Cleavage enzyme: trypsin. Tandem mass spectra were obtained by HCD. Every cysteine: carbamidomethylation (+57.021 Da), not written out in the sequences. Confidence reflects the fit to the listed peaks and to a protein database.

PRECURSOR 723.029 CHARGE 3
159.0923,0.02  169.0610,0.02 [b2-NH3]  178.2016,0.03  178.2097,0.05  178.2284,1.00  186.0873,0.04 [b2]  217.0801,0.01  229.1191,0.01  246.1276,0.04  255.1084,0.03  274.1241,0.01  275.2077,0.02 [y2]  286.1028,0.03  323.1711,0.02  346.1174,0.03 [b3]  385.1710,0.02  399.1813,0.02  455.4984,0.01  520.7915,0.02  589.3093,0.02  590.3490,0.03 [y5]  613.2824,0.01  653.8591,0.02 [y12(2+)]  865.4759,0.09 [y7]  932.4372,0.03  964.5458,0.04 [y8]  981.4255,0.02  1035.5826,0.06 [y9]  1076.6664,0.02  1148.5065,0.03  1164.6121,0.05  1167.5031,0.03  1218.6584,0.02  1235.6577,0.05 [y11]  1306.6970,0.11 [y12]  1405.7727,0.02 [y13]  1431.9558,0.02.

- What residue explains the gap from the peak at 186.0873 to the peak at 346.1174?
  The gap amounts to 160.0301; the matching residue is cysteine (C) with carbamidomethylation at residue mass 160.0306.

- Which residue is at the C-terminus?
  K (lysine).

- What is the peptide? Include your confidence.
  ANCIDSTVAAEAVFQSEVKK (prob. 99%)

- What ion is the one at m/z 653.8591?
  m/z 653.8591 is assigned as y12(2+), that is, the last 12 residues (AAEAVFQSEVKK), charge 2+.

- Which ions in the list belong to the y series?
  y2, y5, y7, y8, y9, y11, y12 and y13.

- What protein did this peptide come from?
  rRNA 2'-O-methyltransferase fibrillarin 1 (FIB1, Q9FEF8), residues 250 to 269; it is shared, with other genes numbering 2.

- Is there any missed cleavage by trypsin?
  The enzyme failed to cut after K19, giving a count of 1.